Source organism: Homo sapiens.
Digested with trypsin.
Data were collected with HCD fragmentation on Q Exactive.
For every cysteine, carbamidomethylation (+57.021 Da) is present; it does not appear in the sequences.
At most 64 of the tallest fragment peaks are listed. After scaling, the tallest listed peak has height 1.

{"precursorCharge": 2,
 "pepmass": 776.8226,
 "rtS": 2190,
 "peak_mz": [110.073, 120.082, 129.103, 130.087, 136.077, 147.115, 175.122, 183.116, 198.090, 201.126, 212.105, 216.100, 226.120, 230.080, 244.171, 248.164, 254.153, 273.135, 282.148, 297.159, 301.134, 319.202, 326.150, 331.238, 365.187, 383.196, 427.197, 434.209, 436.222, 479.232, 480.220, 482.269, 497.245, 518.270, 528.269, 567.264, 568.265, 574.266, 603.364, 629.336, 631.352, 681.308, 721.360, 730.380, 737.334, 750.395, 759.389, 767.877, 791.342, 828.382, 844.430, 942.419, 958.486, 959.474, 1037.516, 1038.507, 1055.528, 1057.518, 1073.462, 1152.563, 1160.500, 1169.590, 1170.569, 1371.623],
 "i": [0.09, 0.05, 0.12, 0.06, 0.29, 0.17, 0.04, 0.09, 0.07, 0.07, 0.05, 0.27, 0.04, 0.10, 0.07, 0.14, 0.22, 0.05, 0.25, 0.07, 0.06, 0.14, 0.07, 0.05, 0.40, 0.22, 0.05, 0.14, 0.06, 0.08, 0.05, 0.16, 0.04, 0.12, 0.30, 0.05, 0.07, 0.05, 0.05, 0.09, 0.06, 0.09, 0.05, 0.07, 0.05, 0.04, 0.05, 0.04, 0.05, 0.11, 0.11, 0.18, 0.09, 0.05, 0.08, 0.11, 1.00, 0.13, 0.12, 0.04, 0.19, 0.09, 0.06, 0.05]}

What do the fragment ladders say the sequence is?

Precursor m/z 776.8226, charge 2+, neutral mass 1551.631 Da.

y ladder (C-terminus first), start = water + proton (19.018):
y1 175.122: +156.104 = R
y? 436.222: +261.100 = maybe F + N; order not shown
y? 567.264: +131.042 = M
y? 681.308: +114.044 = N
y? 828.382: +147.074 = F
y? 942.419: +114.037 = N
y? 1073.462: +131.043 = M
y? 1160.500: +87.038 = S
Mass difference, last y ion to MH+: 392.14 = a gap of unknown composition

Putting the steps together: {392.14}SMNFNM{261.100}R. This is not a full sequence.

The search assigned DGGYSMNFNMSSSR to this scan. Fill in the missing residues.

DGGY weighs 392.133, for the gap of 392.14.
SSS weighs 261.096, for the gap of 261.100.
Whole peptide: calculated 1551.608 Da, measured 1551.631.

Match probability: 99%
Peak annotations: 120.08 -> imm F, 136.08 -> imm Y, 175.12 -> y1, 230.08 -> b3, 436.22 -> y4, 567.26 -> y5, 681.31 -> y6, 828.38 -> y7, 942.42 -> y8, 1073.46 -> y9, 1160.50 -> y10